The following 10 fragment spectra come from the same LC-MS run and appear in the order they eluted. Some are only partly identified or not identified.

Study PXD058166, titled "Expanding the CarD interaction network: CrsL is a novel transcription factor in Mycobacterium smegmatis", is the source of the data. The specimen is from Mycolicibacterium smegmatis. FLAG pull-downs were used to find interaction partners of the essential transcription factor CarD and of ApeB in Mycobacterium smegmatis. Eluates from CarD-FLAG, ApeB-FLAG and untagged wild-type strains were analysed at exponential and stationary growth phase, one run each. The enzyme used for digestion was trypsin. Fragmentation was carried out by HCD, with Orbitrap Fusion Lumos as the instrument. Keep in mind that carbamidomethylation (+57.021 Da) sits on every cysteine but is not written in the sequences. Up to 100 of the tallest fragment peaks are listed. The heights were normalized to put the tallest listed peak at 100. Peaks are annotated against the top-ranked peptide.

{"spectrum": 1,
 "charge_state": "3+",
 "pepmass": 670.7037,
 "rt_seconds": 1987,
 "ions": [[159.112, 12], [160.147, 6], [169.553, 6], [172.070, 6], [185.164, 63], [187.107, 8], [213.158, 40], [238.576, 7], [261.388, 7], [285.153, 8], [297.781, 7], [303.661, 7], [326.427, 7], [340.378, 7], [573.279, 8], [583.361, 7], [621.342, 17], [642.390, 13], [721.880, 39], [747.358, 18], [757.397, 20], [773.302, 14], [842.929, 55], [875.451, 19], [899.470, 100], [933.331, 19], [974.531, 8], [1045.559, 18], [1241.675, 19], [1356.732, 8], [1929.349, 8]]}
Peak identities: y(17)++ at 899.470, a(2) at 185.164, y(16)++ at 842.929, b(2) at 213.158, y(13)++ at 721.880, y(14)++ at 757.397, y(7) at 875.451, y(11) at 1241.675, y(6) at 747.358, y(9) at 1045.559, y(11)++ at 621.342, int LGN at 285.153, int GN at 172.070
Assignment: LVLGNASNPVAVKSEELNR
Assignment confidence: 0.99

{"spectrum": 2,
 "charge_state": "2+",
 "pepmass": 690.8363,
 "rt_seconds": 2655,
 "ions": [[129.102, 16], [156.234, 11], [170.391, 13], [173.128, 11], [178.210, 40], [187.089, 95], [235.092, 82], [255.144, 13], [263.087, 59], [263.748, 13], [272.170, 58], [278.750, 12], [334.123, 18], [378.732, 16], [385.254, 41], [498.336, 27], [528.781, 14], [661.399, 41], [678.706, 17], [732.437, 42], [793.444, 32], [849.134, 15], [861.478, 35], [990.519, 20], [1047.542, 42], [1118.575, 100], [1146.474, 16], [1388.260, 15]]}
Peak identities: y(10) at 1118.575, a(2) at 235.092, b(2) at 263.087, y(2) at 272.170, y(6) at 732.437, y(9) at 1047.542, y(5) at 661.399, y(3) at 385.254, y(7) at 861.478, y(4) at 498.336, y(8) at 990.519, b(3) at 334.123, y(2)-NH3 at 255.144
Assignment: MMAGEEAYLLPR
Assignment confidence: 0.99

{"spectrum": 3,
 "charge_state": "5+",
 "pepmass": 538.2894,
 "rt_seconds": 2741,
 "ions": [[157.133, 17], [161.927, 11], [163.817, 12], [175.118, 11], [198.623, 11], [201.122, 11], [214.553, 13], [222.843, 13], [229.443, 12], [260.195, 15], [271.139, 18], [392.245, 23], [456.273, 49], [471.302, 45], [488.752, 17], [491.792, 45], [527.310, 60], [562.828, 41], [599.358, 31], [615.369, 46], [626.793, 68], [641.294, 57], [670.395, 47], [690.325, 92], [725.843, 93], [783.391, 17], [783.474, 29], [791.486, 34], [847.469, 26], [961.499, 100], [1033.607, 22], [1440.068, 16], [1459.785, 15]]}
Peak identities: b(14)++ at 725.843, b(13)++ at 690.325, y(11)++ at 527.310, y(9)++ at 456.273, y(6) at 670.395, y(4) at 471.302, y(10)++ at 491.792, y(12)++ at 562.828, y(5) at 599.358, y(7) at 783.474, y(7)++ at 392.245, int AAAG at 271.139, a(2) at 157.133, y(1) at 175.118, int LS at 201.122
Assignment: ALSHFGEHSAGWVALAAAGALAQPAKR
Assignment confidence: 0.90

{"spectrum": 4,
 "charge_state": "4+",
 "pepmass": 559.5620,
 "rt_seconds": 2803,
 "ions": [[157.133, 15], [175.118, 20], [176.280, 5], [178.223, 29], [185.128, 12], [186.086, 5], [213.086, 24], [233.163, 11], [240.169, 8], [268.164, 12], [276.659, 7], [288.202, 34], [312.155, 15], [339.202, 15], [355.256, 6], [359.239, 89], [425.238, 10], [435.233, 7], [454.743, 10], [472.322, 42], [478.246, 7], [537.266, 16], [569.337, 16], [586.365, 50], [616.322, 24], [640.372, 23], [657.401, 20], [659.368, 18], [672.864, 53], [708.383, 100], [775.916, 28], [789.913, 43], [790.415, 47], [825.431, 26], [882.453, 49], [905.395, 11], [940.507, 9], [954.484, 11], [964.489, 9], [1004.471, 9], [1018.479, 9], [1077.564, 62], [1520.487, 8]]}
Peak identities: b(13)++ at 708.383, y(3) at 359.239, b(9) at 1077.564, b(12)++ at 672.864, y(5) at 586.365, b(16)++ at 882.453, b(14)++ 13C at 790.415, b(14)++ at 789.913, y(4) at 472.322, y(2) at 288.202, b(15)++ at 825.431, b(11)++ at 616.322, y(6)-NH3 at 640.372, y(1) at 175.118, y(6) at 657.401, y(5)-NH3 at 569.337, a(2) at 157.133, int PGLA at 339.202, int PGL at 268.164, b(2) at 185.128, b(8) at 940.507, int AN at 186.086
Assignment: LAEELDRLHPGLAYANLAIR
Assignment confidence: 0.99

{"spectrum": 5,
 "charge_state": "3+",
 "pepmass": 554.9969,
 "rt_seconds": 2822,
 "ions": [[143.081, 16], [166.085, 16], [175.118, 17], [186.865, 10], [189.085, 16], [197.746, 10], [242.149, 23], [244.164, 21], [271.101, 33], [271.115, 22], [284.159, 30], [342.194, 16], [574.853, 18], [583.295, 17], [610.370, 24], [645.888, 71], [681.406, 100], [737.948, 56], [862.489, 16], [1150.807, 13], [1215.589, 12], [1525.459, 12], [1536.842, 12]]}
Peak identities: y(14)++ at 681.406, y(13)++ at 645.888, y(15)++ at 737.948, b(3)-H2O at 284.159, y(12)++ at 610.370, y(11)++ at 574.853, y(1) at 175.118, b(2) at 189.085, int AA at 143.081
Assignment: STIAAALALALAAHGRR
Assignment confidence: 0.90

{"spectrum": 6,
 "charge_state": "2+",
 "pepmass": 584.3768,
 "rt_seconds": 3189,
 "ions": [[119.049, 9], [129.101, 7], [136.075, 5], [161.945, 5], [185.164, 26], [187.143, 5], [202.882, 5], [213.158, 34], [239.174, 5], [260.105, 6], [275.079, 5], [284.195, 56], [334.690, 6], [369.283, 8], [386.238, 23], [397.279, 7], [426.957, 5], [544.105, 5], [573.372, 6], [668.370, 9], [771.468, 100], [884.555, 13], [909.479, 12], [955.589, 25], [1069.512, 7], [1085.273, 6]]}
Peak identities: y(7) at 771.468, b(3) at 284.195, b(2) at 213.158, a(2) at 185.164, y(9) at 955.589, y(7)++ at 386.238, y(8) at 884.555, a(4) at 369.283, b(4) at 397.279, y(5) at 573.372
Assignment: VLALPTVSVLR
Assignment confidence: 0.90

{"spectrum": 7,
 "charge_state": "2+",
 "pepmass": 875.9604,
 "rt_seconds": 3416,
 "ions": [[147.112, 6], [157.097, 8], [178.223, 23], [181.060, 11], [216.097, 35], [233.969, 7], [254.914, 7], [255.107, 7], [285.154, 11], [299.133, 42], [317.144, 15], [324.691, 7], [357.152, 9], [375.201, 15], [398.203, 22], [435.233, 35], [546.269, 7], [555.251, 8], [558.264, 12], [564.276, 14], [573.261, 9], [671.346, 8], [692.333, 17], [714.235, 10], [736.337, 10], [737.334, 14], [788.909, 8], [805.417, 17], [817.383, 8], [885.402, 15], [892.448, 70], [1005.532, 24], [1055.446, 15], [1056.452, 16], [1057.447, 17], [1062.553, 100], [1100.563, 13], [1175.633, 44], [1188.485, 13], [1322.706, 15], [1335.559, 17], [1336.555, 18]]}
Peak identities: y(9) at 1062.553, y(7) at 892.448, y(10) at 1175.633, y(3) at 435.233, y(8) at 1005.532, y(5) at 692.333, y(6) at 805.417, y(11) at 1322.706, y(4) at 564.276, b(6)-H2O at 558.264, b(3) at 285.154, b(2) at 157.097, b(7)-H2O at 671.346, y(14)-H2O++ at 788.909, y(4)-H2O at 546.269
Assignment: GVQGSFLGISLQEPYR
Assignment confidence: 0.99

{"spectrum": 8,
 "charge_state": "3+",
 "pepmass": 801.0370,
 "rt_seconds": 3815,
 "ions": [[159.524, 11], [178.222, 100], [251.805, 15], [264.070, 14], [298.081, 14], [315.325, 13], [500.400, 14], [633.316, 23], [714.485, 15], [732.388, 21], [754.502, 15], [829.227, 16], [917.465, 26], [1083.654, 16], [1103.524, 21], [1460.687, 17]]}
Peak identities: y(8) at 917.465, y(5) at 633.316, y(6) at 732.388, y(10) at 1103.524
Assignment: MGAGEGYDFGSLIDAGQVDITER
Assignment confidence: 0.60
Competing matches: something else [0.40]

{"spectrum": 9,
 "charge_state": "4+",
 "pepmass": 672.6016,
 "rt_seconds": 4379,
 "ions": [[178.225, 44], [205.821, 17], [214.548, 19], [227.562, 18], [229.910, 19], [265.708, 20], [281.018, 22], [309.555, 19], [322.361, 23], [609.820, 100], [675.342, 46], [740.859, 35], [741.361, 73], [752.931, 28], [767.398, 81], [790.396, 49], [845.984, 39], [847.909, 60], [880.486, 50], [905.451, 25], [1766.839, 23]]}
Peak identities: y(11)++ at 609.820, b(7) at 767.398, y(15)++ at 847.909, b(8) at 880.486, y(14)++ at 790.396, y(12)++ at 675.342, y(13)++ at 740.859
Assignment: EVRPDAVILDVMMPGMDGFGLLRR
Assignment confidence: 0.90

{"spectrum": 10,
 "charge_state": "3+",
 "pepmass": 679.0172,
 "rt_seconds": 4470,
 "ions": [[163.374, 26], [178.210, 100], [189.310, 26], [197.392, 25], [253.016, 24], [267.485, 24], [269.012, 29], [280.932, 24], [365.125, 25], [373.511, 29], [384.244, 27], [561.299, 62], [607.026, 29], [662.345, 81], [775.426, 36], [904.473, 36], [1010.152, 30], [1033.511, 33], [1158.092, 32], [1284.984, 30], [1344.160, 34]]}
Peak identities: y(6) at 662.345, y(5) at 561.299, y(8) at 904.473, y(7) at 775.426, y(9) at 1033.511
Assignment: STTLNMIAGLEEITSGELR
Assignment confidence: 0.90